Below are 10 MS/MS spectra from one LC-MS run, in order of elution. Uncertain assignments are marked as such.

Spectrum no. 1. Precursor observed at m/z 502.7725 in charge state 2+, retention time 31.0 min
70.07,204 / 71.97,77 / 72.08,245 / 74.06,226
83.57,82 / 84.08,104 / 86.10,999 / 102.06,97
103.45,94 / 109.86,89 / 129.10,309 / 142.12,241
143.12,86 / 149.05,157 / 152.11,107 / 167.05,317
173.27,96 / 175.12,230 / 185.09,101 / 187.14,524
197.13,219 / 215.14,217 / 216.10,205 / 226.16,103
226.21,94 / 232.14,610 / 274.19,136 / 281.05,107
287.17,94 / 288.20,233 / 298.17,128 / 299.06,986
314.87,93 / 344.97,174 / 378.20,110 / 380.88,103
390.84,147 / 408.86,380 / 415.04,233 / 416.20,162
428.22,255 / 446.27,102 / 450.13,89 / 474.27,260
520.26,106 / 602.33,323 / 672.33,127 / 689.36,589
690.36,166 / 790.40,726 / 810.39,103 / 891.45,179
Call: LTTSQGELR (confidence 99%)
Backbone bonds with an ion: 7 of 8
Assigned peaks:
ion	m/z
immonium L/I	86.10
y7	790.40
y6	689.36
a2	187.14
y5	602.33
y4	474.27
y2	288.20
y1	175.12
immonium T	74.06
b2-H2O	197.13
b2	215.14
y8	891.45
b3-H2O	298.17
y6-NH3	672.33
immonium E	102.06

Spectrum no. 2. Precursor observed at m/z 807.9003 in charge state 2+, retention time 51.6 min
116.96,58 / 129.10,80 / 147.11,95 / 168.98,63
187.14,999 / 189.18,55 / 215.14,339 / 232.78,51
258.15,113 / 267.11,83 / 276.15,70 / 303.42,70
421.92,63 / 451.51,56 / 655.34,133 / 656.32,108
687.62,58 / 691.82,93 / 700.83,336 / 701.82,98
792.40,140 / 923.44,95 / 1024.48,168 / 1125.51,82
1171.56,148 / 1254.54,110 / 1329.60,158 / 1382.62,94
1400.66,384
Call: TIAGTFTMHHELEK (confidence 99%)
Backbone bonds with an ion: 9 of 13
Assigned peaks:
ion	m/z
a2	187.14
y12	1400.66
b2	215.14
y12++	700.83
y8	1024.48
y11	1329.60
y9	1171.56
y6	792.40
y5	655.34
y2-H2O	258.15
y11-H2O++	656.32
y1	147.11
y7	923.44
y12-H2O++	691.82
internal-HE	267.11
y1-H2O	129.10
y2	276.15

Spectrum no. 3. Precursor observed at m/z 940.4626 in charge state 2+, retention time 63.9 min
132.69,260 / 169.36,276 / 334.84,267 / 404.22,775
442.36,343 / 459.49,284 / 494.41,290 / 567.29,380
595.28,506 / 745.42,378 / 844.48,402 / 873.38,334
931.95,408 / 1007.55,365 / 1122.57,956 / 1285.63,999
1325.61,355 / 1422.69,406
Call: AKEEHYDYVILDTAGR (confidence 90%)
Backbone bonds with an ion: 7 of 15
Assigned peaks:
ion	m/z
y11	1285.63
y10	1122.57
y4	404.22
b5	595.28
parent-NH3++	931.95
y12	1422.69
y8	844.48
y7	745.42
y9	1007.55
b7	873.38

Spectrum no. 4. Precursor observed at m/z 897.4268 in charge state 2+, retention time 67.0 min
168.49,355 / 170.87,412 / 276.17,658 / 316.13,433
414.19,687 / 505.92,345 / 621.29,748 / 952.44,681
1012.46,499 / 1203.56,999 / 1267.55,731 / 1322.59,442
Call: LAGADVPAM(ox)PYAPTM(ox)EK (confidence 60%)
Assigned peaks:
ion	m/z
y5	621.29
y11	1267.55
y8	952.44
internal-PAM(ox)	316.13

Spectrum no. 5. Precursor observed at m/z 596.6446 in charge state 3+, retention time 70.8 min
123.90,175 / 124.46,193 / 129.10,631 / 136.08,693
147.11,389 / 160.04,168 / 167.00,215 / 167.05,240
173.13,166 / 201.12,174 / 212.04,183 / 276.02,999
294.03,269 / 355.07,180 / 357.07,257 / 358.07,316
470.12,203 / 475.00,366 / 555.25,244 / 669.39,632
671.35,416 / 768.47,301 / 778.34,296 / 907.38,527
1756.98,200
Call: AGKVEIAVLEENQEMK (confidence 90%)
Backbone bonds with an ion: 5 of 15
Assigned peaks:
ion	m/z
b7	669.39
y1-H2O	129.10
y7	907.38
y1	147.11
b8	768.47
y6	778.34

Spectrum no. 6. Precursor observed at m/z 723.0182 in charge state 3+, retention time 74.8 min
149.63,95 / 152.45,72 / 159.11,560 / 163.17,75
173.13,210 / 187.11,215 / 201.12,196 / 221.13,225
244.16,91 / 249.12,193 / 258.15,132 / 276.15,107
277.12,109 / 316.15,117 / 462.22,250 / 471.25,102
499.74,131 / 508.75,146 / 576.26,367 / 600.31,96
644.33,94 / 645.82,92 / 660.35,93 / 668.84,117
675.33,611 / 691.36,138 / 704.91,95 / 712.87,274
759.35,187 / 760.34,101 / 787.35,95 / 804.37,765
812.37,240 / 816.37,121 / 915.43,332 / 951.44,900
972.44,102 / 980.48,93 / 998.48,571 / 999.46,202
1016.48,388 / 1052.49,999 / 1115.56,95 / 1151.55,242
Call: SVEEKADGVTVTFEVNGEEK (confidence 99%)
Backbone bonds with an ion: 14 of 19
Assigned peaks:
ion	m/z
y9	1052.49
y8	951.44
y7	804.37
y6	675.33
b10-H2O	998.48
a2	159.11
b10	1016.48
y5	576.26
b9	915.43
y4	462.22
y10	1151.55
internal-TF-CO	221.13
b2	187.11
internal-VT-CO	173.13
b10-NH3	999.46
internal-VT	201.12
internal-TF	249.12
b7	759.35
b10++	508.75
y2-H2O	258.15
b10-H2O++	499.74
b8	816.37
b3	316.15
internal-FE	277.12
y2	276.15
b11	1115.56
y7-NH3	787.35
b6	644.33

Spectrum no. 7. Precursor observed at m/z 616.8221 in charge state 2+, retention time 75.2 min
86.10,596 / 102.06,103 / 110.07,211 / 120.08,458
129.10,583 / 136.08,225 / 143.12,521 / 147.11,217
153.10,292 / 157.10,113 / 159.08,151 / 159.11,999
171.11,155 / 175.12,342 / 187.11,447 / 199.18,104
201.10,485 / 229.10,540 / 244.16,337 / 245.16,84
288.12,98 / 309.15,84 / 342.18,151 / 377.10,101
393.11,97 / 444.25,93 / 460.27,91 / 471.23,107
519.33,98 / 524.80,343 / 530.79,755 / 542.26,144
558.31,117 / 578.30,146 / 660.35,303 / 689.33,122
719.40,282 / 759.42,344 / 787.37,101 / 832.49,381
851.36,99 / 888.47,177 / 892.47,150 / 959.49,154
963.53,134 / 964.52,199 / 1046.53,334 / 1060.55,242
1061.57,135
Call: SVSAEVAEAIEK (confidence 99%)
Backbone bonds with an ion: 7 of 11
Assigned peaks:
ion	m/z
a2	159.11
immonium L/I	86.10
y1-H2O	129.10
b2	187.11
y7	759.42
y10	1046.53
y6	660.35
y1	147.11
y8	888.47
y9	959.49
immonium E	102.06
internal-SAE	288.12
y4	460.27

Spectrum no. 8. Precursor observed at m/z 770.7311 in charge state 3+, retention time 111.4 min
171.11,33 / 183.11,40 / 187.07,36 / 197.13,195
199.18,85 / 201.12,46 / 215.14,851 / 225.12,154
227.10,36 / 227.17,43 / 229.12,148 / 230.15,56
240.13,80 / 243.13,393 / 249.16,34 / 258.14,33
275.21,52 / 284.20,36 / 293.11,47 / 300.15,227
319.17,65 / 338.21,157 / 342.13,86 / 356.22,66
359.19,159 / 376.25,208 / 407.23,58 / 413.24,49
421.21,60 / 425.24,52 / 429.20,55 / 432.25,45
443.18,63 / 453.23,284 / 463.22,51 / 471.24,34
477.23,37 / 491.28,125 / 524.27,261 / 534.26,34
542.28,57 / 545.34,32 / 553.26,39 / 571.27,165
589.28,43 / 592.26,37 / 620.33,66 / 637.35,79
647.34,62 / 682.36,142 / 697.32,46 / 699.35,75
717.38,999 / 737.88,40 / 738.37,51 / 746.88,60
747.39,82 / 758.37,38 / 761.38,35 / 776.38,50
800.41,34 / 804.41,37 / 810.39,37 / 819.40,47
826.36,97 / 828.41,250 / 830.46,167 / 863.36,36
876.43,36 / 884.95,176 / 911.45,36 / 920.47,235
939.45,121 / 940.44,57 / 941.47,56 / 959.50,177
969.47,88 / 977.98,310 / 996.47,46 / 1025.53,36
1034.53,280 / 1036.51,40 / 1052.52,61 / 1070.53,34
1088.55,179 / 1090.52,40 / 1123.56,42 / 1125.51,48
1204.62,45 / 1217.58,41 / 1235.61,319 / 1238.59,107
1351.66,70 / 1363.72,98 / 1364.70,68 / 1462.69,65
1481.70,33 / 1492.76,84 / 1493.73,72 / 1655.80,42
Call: ELLDALYEKFEELPEDTKK (confidence 99%)
Backbone bonds with an ion: 16 of 18
Assigned peaks:
ion	m/z
y6	717.38
a2	215.14
b2	243.13
y10	1235.61
y16++	977.98
b4-H2O	453.23
y17++	1034.53
b5-H2O	524.27
y13++	828.41
y15++	920.47
internal-LDA	300.15
y3	376.25
y9	1088.55
y8	959.50
y14++	884.95
y7	830.46
internal-PEDTK	571.27
y6++	359.19
b3-H2O	338.21
b2-H2O	225.12
internal-LD	229.12
y11++	682.36
y4	491.28
y11	1363.72
y16-NH3++	969.47
internal-PED	342.13
internal-LL-CO	199.18
y12	1492.76
internal-EK-H2O	240.13
b6-H2O	637.35
b11	1351.66
b3	356.22
y5	620.33
b12-H2O	1462.69
internal-PEDT	443.18
internal-YEK	421.21
y12++	746.88
b5	542.28
internal-TK	230.15
y2	275.21
y12-NH3++	738.37
internal-DALY	463.22
internal-LLDA	413.24
internal-YE	293.11
y13-H2O++	819.40
internal-LD-CO	201.12
b10-H2O	1204.62
internal-LL	227.17
y13	1655.80
y10-H2O	1217.58
y12-H2O++	737.88
internal-ALYE	477.23
y14-NH3++	876.43
internal-DA	187.07
y17-H2O++	1025.53
internal-PE	227.10
b7-H2O	800.41
y9-H2O	1070.53
b4	471.24
internal-EK	258.14

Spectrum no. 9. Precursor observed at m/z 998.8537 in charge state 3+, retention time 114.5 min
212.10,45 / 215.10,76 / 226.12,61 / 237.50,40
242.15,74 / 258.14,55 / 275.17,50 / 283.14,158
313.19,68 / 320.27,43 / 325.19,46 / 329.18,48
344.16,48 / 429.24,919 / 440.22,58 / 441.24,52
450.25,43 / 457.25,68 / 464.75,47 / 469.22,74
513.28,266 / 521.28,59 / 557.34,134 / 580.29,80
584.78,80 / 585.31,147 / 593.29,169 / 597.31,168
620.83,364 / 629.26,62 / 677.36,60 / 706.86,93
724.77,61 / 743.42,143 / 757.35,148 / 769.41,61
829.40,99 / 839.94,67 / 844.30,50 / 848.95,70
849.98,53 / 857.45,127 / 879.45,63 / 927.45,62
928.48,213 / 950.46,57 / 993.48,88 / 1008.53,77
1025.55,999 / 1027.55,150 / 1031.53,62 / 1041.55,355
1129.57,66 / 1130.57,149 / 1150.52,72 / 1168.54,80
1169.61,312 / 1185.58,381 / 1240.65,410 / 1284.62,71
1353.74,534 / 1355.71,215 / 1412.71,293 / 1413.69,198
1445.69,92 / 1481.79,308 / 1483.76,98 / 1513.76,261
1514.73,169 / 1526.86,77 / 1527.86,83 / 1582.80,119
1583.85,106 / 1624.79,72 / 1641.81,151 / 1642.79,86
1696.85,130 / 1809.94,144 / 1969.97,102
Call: DVDETLRVLQALQTGGLC(cam)PANWKPGQK (confidence 99%)
Backbone bonds with an ion: 17 of 26
Assigned peaks:
ion	m/z
y9	1025.55
y4	429.24
b12	1353.74
b11	1240.65
y10	1185.58
b11++	620.83
b9	1041.55
b10	1169.61
b13	1481.79
y13	1412.71
y9++	513.28
y14	1513.76
b8	928.48
y10++	593.29
internal-PANWK	597.31
internal-PAN	283.14
y15	1641.81
b10++	585.31
b17	1809.94
y6	743.42
y5	557.34
b16	1696.85
y7	857.45
b18	1969.97
b7	829.40
y13++	706.86
y10-NH3++	584.78
y10-NH3	1168.54
y9-NH3	1008.53
b2	215.10
internal-PANW	469.22
internal-LQ	242.15
y15-NH3	1624.79
b16++	848.95
internal-LQA	313.19
b16-H2O++	839.94
b12++	677.36
b9++	521.28
y2-NH3	258.14
y2	275.17
internal-TGGL	329.18
internal-QTGG	344.16
b8++	464.75

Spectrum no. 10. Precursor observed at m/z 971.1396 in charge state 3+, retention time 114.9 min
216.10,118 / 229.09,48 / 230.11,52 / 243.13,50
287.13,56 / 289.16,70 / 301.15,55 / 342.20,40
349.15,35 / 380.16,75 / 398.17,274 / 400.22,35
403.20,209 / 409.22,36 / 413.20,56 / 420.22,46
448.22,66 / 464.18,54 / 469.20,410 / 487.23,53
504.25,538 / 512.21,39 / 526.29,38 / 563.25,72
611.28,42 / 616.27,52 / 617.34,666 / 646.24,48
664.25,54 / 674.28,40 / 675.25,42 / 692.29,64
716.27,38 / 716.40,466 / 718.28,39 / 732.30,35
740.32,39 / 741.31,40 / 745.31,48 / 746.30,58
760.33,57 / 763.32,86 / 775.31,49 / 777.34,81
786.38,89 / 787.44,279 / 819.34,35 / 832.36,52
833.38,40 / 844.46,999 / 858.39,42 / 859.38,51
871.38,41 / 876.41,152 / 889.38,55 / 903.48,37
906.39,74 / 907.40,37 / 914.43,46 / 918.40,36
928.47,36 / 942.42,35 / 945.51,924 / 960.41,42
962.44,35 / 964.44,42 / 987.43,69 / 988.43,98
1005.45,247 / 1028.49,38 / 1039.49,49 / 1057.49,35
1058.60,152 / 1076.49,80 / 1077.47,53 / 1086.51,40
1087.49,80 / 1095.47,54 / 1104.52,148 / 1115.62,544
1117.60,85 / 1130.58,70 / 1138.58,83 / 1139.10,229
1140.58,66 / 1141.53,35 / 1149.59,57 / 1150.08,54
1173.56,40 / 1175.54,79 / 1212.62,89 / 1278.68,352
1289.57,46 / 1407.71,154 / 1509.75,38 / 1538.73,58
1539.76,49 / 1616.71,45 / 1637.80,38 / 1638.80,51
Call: VSNFDEALEVANNTEYGLTGAVITNNR (confidence 99%)
Backbone bonds with an ion: 19 of 26
Assigned peaks:
ion	m/z
y8	844.46
y9	945.51
y5	617.34
y11	1115.62
y4	504.25
y6	716.40
y12	1278.68
y7	787.44
b9	1005.45
y3	403.20
b8	876.41
y10	1058.60
b10	1104.52
internal-NT	216.10
b9-NH3	988.43
b7	763.32
b10-NH3	1087.49
b5	563.25
y2	289.16
b9-H2O	987.43
b4	448.22
b6	692.29
b7-NH3	746.30
b3	301.15
internal-SNFD	464.18
y4-NH3	487.23
internal-TGA	230.11
b8-NH3	859.38
internal-LE	243.13
internal-NN	229.09
a4	420.22
b15-NH3	1616.71
b6-H2O	674.28
internal-LEV	342.20
b10-H2O	1086.51
internal-SNF	349.15

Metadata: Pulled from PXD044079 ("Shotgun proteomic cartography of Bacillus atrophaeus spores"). The sample material stems from Bacillus atrophaeus ATCC 9372. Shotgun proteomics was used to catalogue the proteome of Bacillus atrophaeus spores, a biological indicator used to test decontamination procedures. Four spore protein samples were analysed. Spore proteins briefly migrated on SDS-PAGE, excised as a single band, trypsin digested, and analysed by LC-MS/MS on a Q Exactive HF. Recorded for this sample: strain: ATCC 9372; material: spores; extract: SDS-PAGE single band, trypsin digest. The digest was prepared with trypsin. Data acquired on Q Exactive HF.